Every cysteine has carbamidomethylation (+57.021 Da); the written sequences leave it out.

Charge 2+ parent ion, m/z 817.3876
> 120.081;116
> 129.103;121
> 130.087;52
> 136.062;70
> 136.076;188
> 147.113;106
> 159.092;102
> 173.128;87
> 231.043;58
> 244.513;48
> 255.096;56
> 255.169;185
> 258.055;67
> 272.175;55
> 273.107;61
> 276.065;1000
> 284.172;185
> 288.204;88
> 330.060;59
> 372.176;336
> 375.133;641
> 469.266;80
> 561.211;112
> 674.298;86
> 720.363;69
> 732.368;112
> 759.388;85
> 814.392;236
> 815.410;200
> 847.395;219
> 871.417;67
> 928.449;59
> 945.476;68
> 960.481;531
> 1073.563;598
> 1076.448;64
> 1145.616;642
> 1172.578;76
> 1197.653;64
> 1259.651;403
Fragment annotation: y_1 +K at 147.113; y_2 +H at 284.172; y_6 at 732.368; y_7 +D at 847.395; y_8 +L at 960.481; y_9 +I at 1073.563; y_10 +W at 1259.651; b_2 +CN(deam) at 276.065; b_3 +V at 375.133; b_4 +W at 561.211; b_5 +I at 674.298; y_1-H2O at 129.103; y_1-NH3 at 130.087; b_2-H2O at 258.055; imm Y at 136.076; imm W at 159.092
Candidate: CN(deam)VWILDGDLYHK
Probability: 0.99
Elemental formula: C74H108N18O22S | Share of listed intensity explained: 61% | Precursor neutral mass: 1632.761 Da | Residues the ladder does not order: C1-N2, G8-Y11

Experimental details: The sample was obtained from Homo sapiens. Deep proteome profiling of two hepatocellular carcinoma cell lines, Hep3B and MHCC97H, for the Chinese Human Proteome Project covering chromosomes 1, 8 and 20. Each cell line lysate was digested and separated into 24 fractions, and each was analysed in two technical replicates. The sample: run type: fraction series; strain: MHCC97H; material: cells; health: hepatocellular carcinoma; method: Q Exactive, data-dependent LC-MS/MS; fraction: fraction 5. Precursors were fragmented using HCD.